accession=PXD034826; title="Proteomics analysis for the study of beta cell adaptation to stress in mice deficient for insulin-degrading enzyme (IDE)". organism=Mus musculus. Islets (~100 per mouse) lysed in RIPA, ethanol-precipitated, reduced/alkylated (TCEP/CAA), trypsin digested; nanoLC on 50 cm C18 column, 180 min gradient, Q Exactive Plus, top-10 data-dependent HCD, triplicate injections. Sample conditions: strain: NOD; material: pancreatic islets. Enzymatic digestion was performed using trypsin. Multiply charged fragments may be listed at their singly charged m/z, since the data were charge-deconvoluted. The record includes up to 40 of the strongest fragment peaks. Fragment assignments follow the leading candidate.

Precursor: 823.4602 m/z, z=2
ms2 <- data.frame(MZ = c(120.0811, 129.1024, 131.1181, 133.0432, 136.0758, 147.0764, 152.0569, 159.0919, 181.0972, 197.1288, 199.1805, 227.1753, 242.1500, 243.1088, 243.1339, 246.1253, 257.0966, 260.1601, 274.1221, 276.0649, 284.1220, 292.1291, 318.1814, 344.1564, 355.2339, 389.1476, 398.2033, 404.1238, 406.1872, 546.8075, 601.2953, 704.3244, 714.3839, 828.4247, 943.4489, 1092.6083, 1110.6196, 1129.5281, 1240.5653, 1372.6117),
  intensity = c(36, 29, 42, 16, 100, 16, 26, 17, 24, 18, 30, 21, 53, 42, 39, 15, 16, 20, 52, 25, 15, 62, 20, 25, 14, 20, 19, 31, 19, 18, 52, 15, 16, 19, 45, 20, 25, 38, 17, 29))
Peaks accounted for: 260.1601 = y2, 227.1753 = b2, 355.2339 = b3, 1110.6196 = b10, 242.1500 = y2-H2O, 243.1339 = y2-NH3, 1092.6083 = b10-H2O, 546.8075 = b10-H2O^2+, 199.1805 = a2, 136.0758 = Y immonium
Best candidate: LLQKPLDSQSIYQL, 80%
Observed mass: 1644.906 Da